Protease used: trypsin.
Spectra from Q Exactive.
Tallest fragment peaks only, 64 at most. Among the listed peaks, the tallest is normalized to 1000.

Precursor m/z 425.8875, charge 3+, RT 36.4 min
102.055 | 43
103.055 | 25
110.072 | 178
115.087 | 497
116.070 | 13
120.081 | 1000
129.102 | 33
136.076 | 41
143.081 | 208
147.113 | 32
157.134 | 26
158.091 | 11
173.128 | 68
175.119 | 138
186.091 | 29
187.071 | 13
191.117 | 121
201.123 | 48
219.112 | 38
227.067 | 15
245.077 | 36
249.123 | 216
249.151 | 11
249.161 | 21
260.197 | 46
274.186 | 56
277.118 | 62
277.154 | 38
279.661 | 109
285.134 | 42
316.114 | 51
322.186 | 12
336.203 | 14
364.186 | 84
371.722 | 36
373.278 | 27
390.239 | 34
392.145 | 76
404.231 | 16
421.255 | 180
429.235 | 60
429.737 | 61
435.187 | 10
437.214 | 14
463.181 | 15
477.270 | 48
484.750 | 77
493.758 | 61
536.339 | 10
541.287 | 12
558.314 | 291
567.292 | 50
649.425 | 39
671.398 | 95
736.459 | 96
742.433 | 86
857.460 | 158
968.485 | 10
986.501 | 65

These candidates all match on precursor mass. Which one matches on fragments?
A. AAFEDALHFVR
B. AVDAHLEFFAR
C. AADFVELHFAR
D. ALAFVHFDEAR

The answer is A.

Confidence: secure, 99%
Annotated peaks: 175.119 -> y1, 274.186 -> y2, 421.255 -> y3, 558.314 -> y4, 279.661 -> y4 2+, 671.398 -> y5, 336.203 -> y5 2+, 742.433 -> y6, 371.722 -> y6 2+, 857.460 -> y7, 429.235 -> y7 2+, 986.501 -> y8, 493.758 -> y8 2+, 567.292 -> y9 2+, 143.081 -> b2, 158.091 -> y1-NH3, 404.231 -> y3-NH3, 541.287 -> y4-NH3, 484.750 -> y8-H2O 2+, 115.087 -> a2, 187.071 -> DA internal, 191.117 -> AF-CO internal, 219.112 -> AF internal, 227.067 -> ED-H2O internal, 245.077 -> ED internal, 249.123 -> FE-CO internal, 277.118 -> FE internal, 285.134 -> HF internal, 316.114 -> EDA internal, 322.186 -> ALH internal, 392.145 -> FED internal, 437.214 -> DALH internal, 463.181 -> AFED internal, 102.055 -> immonium E, 110.072 -> immonium H, 120.081 -> immonium F, 429.737 -> y7 2+ 13C